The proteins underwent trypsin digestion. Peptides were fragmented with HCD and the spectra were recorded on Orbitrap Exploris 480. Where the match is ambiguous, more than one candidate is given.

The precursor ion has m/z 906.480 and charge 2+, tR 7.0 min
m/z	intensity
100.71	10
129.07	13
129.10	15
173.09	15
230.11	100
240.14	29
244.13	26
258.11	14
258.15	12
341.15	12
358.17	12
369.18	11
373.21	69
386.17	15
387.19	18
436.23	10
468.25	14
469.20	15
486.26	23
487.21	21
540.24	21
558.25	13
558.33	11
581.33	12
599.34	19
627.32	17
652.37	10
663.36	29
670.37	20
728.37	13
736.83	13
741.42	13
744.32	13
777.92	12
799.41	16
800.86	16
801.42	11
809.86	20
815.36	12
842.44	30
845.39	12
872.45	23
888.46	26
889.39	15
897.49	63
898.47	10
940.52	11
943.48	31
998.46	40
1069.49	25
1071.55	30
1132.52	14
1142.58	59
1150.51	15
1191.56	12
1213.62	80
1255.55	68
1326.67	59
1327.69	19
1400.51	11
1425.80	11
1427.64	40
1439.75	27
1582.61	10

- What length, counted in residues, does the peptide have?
  Peptide length = 17 residues.

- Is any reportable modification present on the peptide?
  No, there is none to report.

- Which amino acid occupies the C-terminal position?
  It is lysine (K).

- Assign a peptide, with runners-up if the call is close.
  EKEVLAAQAANEGKPEK
Estimated confidence: high, 99%
Also possible: none close

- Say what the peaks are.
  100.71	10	unassigned
129.07	13	unassigned
129.10	15	y1-H2O
173.09	15	unassigned
230.11	100	unassigned
240.14	29	b2-H2O
244.13	26	unassigned
258.11	14	unassigned
258.15	12	b2
341.15	12	unassigned
358.17	12	unassigned
369.18	11	b3-H2O
373.21	69	y3
386.17	15	int. AANE
387.19	18	b3
436.23	10	unassigned
468.25	14	b4-H2O
469.20	15	unassigned
486.26	23	b4
487.21	21	unassigned
540.24	21	unassigned
558.25	13	unassigned
558.33	11	y5
581.33	12	b5-H2O
599.34	19	b5
627.32	17	unassigned
652.37	10	b6-H2O
663.36	29	unassigned
670.37	20	b6
728.37	13	unassigned
736.83	13	unassigned
741.42	13	b7
744.32	13	unassigned
777.92	12	y15++
799.41	16	unassigned
800.86	16	unassigned
801.42	11	y7
809.86	20	unassigned
815.36	12	unassigned
842.44	30	unassigned
845.39	12	unassigned
872.45	23	y8
888.46	26	unassigned
889.39	15	unassigned
897.49	63	p-H2O++
898.47	10	unassigned
940.52	11	b9
943.48	31	y9
998.46	40	unassigned
1069.49	25	unassigned
1071.55	30	y10
1132.52	14	unassigned
1142.58	59	y11
1150.51	15	unassigned
1191.56	12	unassigned
1213.62	80	y12
1255.55	68	unassigned
1326.67	59	unassigned
1327.69	19	unassigned
1400.51	11	unassigned
1425.80	11	unassigned
1427.64	40	unassigned
1439.75	27	b14
1582.61	10	unassigned

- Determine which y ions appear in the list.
  y3, y5, y7, y8, y9, y10, y11, y12 and y15.

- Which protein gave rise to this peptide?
  Elongation factor Ts (tsf, A0A1M6B2X9, Desulfofundulus thermosubterraneus), residues 123 to 139.

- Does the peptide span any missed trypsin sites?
  After K2; 1 in total.

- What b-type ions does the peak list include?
  b2, b3, b4, b5, b6, b7, b9 and b14.